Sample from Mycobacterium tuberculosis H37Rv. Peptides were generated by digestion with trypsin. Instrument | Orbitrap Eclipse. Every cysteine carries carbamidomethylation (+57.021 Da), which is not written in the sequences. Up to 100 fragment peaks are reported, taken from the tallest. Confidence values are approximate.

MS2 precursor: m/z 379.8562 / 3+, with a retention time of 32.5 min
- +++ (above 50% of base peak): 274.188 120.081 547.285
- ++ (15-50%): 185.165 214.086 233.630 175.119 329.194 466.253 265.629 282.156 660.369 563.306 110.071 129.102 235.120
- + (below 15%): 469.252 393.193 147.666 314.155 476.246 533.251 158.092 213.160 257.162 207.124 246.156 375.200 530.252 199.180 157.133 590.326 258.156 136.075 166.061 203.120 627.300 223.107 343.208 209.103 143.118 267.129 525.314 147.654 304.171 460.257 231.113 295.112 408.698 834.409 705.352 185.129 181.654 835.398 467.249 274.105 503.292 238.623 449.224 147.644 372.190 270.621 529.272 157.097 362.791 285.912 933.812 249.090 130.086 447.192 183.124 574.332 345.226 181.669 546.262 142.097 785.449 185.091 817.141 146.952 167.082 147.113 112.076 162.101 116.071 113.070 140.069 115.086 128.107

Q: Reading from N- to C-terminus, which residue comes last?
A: Arginine, i.e. R.

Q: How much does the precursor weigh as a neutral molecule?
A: 1136.547 Da = 3 × (m/z − 1.00728).

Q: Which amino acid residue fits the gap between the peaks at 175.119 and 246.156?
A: The gap comes to 71.037. The residue that fits is alanine (A), residue mass 71.037.

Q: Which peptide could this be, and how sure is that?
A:
1. FGVEDSKEAR: 99%

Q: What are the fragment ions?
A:
175.119: y1
246.156: y2
375.200: y3
503.292: y4
590.326: y5
705.352: y6
158.092: y1-NH3
408.698: y7-H2O++
120.081: imm. F

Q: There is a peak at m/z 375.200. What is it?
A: The ion at m/z 375.200 is y3, corresponding to the last 3 residues (EAR), charge 1+.

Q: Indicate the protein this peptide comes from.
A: ESX-5 secretion system ATPase EccB5 (eccB5, P9WNQ9), residues 446 to 455.

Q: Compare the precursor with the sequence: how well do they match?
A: Error +0.5 ppm vs. calculated m/z 379.8560.

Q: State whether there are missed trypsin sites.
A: 1 left uncut: after K7.